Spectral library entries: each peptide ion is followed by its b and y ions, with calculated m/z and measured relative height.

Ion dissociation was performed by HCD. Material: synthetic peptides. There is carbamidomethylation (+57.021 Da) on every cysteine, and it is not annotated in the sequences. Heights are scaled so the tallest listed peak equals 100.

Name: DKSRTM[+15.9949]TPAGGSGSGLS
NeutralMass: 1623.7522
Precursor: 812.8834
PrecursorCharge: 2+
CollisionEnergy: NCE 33
ions:
  106.050: 3.2  # y1
  219.134: 26.9  # y2
  244.129: 12.9  # b2
  276.155: 4.3  # y3
  331.161: 4.3  # b3
  363.187: 9.7  # y4
  420.209: 9.7  # y5
  467.227: 3.2  # b8++
  487.262: 12.9  # b4
  502.745: 8.6  # b9++
  507.241: 7.5  # y6
  531.256: 8.6  # b10++
  559.767: 14.0  # b11++
  564.262: 9.7  # y7
  603.283: 30.1  # b12++
  621.284: 17.2  # y8
  631.793: 28.0  # b13++
  675.309: 41.9  # b14++
  703.820: 100.0  # b15++
  735.345: 23.7  # b6
  755.370: 16.1  # y16++
  760.362: 70.9  # b16++
  789.374: 63.4  # y10
  836.393: 52.7  # b7
  890.421: 10.8  # y11
  933.446: 4.3  # b8
  1004.483: 41.9  # b9
  1037.457: 3.2  # y12
  1061.504: 21.5  # b10
  1118.526: 18.3  # b11
  1205.558: 12.9  # b12
  1262.579: 8.6  # b13
  1381.638: 5.4  # y15
  1406.633: 9.7  # b15

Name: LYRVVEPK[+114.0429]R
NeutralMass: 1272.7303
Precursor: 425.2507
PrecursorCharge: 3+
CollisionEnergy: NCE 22
ions:
  175.119: 4.0  # y1
  257.658: 48.0  # y3++
  266.666: 4.0  # b4++
  277.155: 4.0  # b2
  316.200: 12.0  # b5++
  322.180: 2.0  # y4++
  371.714: 2.0  # y5++
  380.721: 27.0  # b6++
  417.257: 5.0  # y2
  433.256: 3.0  # b3
  499.299: 32.0  # y7++
  514.310: 100.0  # y3
  532.324: 11.0  # b4
  580.830: 93.0  # y8++
  631.393: 25.0  # b5
  643.352: 24.0  # y4
  742.421: 2.0  # y5
  760.435: 29.0  # b6

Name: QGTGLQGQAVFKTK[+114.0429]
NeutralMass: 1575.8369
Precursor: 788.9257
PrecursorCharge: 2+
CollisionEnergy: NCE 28
ions:
  186.087: 10.0  # b2
  261.156: 38.0  # y1
  362.203: 78.0  # y2
  457.241: 15.0  # b5
  490.298: 57.0  # y3
  560.809: 8.0  # y9++
  585.299: 12.0  # b6
  637.367: 78.0  # y4
  642.321: 9.0  # b7
  696.386: 18.0  # y12++
  736.435: 43.0  # y5
  770.379: 16.0  # b8
  807.472: 69.0  # y6
  935.531: 17.0  # y7
  940.485: 9.0  # b10
  992.552: 100.0  # y8
  1087.553: 12.0  # b11
  1120.611: 42.0  # y9
  1233.695: 9.0  # y10
  1290.716: 16.0  # y11

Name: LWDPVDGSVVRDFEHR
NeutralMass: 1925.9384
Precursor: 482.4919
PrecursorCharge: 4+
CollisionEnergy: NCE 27
ions:
  175.119: 4.0  # y1
  300.171: 9.0  # b2
  312.178: 8.0  # y2
  353.189: 1.0  # y8+++
  382.200: 2.0  # y9+++
  401.207: 4.0  # y10+++
  415.198: 12.0  # b3
  430.212: 1.0  # y6++
  439.550: 3.0  # y11+++
  479.746: 12.0  # y7++
  504.923: 32.0  # y13+++
  512.250: 21.0  # b4
  529.281: 11.0  # y8++
  543.266: 14.0  # y14+++
  572.797: 9.0  # y9++
  588.289: 2.0  # y4
  601.307: 41.0  # y10++
  611.319: 3.0  # b5
  658.821: 100.0  # y11++
  708.355: 16.0  # y12++
  756.881: 10.0  # y13++
  783.367: 1.0  # b7
  814.395: 2.0  # y14++

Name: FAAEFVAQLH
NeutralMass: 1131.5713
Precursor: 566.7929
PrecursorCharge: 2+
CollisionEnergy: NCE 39
ions:
  156.077: 87.0  # y1
  219.113: 100.0  # b2
  269.161: 48.0  # y2
  290.150: 21.0  # b3
  397.219: 9.0  # y3
  468.257: 32.0  # y4
  567.325: 11.0  # y5
  714.393: 9.0  # y6
  843.436: 2.0  # y7
  914.473: 3.0  # y8

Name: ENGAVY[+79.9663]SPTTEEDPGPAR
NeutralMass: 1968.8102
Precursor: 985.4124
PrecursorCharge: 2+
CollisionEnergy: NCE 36
ions:
  175.119: 3.0  # y1
  244.093: 1.0  # b2
  301.114: 7.0  # b3
  343.209: 1.0  # y3
  372.151: 5.0  # b4
  497.283: 100.0  # y5
  612.310: 2.0  # y6
  741.353: 2.0  # y7
  870.395: 3.0  # y8
  971.443: 4.0  # y9
  1072.491: 2.0  # y10
  1169.543: 21.0  # y11
  1256.575: 12.0  # y12
  1499.605: 4.0  # y13

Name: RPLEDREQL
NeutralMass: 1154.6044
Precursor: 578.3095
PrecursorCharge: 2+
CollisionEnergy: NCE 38
ions:
  132.102: 12.0  # y1
  254.161: 10.0  # b2
  260.160: 3.0  # y2
  367.245: 13.0  # b3
  384.212: 23.0  # b6++
  448.733: 22.0  # b7++
  496.288: 30.0  # b4
  500.259: 11.0  # y8++
  512.762: 37.0  # b8++
  545.304: 44.0  # y4
  611.315: 54.0  # b5
  660.331: 30.0  # y5
  789.374: 33.0  # y6
  896.458: 6.0  # b7
  902.458: 30.0  # y7
  999.511: 100.0  # y8

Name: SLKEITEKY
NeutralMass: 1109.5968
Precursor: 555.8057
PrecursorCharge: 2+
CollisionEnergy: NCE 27
ions:
  182.081: 25.0  # y1
  201.123: 21.9  # b2
  310.176: 34.4  # y2
  329.218: 6.2  # b3
  439.219: 9.4  # y3
  455.748: 100.0  # y7++
  458.261: 28.1  # b4
  465.269: 12.5  # b8++
  512.290: 12.5  # y8++
  540.266: 25.0  # y4
  571.345: 28.1  # b5
  653.350: 21.9  # y5
  672.393: 12.5  # b6
  782.393: 46.9  # y6
  801.435: 43.8  # b7
  910.488: 50.0  # y7
  929.530: 12.5  # b8

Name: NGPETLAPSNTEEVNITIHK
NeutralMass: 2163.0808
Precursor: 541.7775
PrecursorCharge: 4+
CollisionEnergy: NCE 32
ions:
  147.113: 63.6  # y1
  172.072: 11.4  # b2
  269.124: 9.1  # b3
  284.172: 75.0  # y2
  306.197: 11.4  # y5++
  363.219: 9.1  # y6++
  397.256: 29.5  # y3
  398.167: 11.4  # b4
  412.753: 9.1  # y7++
  462.240: 4.5  # y12+++
  494.591: 15.9  # y13+++
  498.303: 100.0  # y4
  499.215: 31.8  # b5
  541.796: 50.0  # y9++
  611.388: 34.1  # y5
  612.299: 50.0  # b6
  683.336: 27.3  # b7
  692.857: 4.5  # y12++
  725.430: 77.3  # y6
  741.383: 25.0  # y13++
  824.499: 27.3  # y7
  953.541: 18.2  # y8
  1082.584: 6.8  # y9

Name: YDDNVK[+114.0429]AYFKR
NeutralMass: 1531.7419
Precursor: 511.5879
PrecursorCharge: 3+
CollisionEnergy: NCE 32
ions:
  175.119: 22.0  # y1
  225.645: 2.0  # y3++
  279.098: 19.0  # b2
  303.214: 11.0  # y2
  307.176: 4.0  # y4++
  342.695: 4.0  # y5++
  394.124: 6.0  # b3
  450.282: 29.0  # y3
  463.764: 31.0  # y6++
  508.167: 6.0  # b4
  513.298: 24.0  # y7++
  570.320: 22.0  # y8++
  607.236: 7.0  # b5
  613.346: 45.0  # y4
  627.833: 48.0  # y9++
  684.383: 100.0  # y5
  685.347: 100.0  # y10++
  920.411: 2.0  # b7
  926.521: 57.0  # y6
  1025.589: 7.0  # y7

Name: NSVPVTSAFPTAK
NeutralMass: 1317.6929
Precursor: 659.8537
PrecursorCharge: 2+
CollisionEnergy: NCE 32
ions:
  147.113: 9.0  # y1
  202.082: 26.0  # b2
  218.150: 2.0  # y2
  301.151: 35.0  # b3
  319.198: 1.0  # y3
  416.250: 35.0  # y4
  509.782: 15.0  # y10++
  559.316: 2.0  # y11++
  563.319: 13.0  # y5
  634.356: 4.0  # y6
  721.388: 10.0  # y7
  822.436: 30.0  # y8
  921.504: 8.0  # y9
  1018.557: 100.0  # y10

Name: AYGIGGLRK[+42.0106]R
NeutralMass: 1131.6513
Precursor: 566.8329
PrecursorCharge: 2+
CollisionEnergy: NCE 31
ions:
  175.119: 46.0  # y1
  235.108: 52.0  # b2
  292.129: 100.0  # b3
  336.219: 3.0  # y5++
  345.224: 12.0  # y2
  364.730: 18.0  # y6++
  405.213: 7.0  # b4
  421.272: 18.0  # y7++
  449.783: 49.0  # y8++
  462.235: 2.0  # b5
  531.314: 38.0  # y9++
  671.431: 3.0  # y5
  728.453: 30.0  # y6
  788.441: 12.0  # b8
  841.537: 2.0  # y7
  898.558: 23.0  # y8
  958.547: 21.0  # b9

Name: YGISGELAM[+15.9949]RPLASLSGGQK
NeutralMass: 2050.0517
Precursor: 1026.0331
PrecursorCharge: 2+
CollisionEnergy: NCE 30
ions:
  147.113: 40.0  # y1
  332.193: 40.0  # y3
  389.214: 80.0  # y4
  476.246: 100.0  # y5
  676.362: 60.0  # y7
  747.400: 40.0  # y8
  859.449: 40.0  # y17++
  952.980: 40.0  # b19++
  957.536: 60.0  # y10
  1094.530: 40.0  # b10
  1113.637: 40.0  # y11
  1331.710: 40.0  # y13
  1375.704: 40.0  # b13